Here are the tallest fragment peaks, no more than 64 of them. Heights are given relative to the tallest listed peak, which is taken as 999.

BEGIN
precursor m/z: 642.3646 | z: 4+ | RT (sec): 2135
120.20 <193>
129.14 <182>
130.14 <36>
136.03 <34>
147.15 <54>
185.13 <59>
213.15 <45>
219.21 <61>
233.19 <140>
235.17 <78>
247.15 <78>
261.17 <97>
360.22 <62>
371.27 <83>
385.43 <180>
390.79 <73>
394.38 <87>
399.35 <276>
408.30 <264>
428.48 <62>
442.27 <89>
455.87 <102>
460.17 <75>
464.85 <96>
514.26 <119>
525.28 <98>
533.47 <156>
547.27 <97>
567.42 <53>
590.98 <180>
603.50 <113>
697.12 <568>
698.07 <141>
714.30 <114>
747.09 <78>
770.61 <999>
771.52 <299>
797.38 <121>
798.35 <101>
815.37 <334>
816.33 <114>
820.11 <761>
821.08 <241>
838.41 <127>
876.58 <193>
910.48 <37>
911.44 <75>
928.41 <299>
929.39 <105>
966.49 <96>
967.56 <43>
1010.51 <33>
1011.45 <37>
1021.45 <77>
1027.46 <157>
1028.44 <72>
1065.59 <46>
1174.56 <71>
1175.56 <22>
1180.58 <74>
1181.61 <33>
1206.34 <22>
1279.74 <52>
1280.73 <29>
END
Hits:
1) MGMAVLVLIVLSILATEAWRSHR (prob. 90%)
Formula: C116H196N32O29S2
Theoretical neutral mass: 2565.4287 Da
Mass error: +0.2 ppm
Cleavages seen: 5 of 22
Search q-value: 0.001
Measured neutral mass: 2565.429 Da
Ion assignments:
mz,ion
371.27,y5^2+
408.30,b8^2+
464.85,b9^2+
514.26,y13^3+ or b10^2+
547.27,y14^3+
714.30,y12^2+
770.61,y13^2+
797.38,b8-H2O
815.37,b8
816.33,b8 isotope
820.11,y14^2+
876.58,y15^2+
910.48,b9-H2O
928.41,b9
929.39,b9 isotope
1027.46,b10
1028.44,b10 isotope
1180.58,y21-H2O^2+

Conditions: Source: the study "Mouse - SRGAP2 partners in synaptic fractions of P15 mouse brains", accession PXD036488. The material is from Mus musculus. Sample details: strain: Swiss; material: brain synaptic membrane fraction; time: postnatal day 15; extract: co-immunoprecipitation, on-bead tryptic digest. Digestion: trypsin. The instrument was Orbitrap Fusion, and the fragmentation method was HCD. Low-resolution MS/MS; allow 0.5 m/z on fragment masses.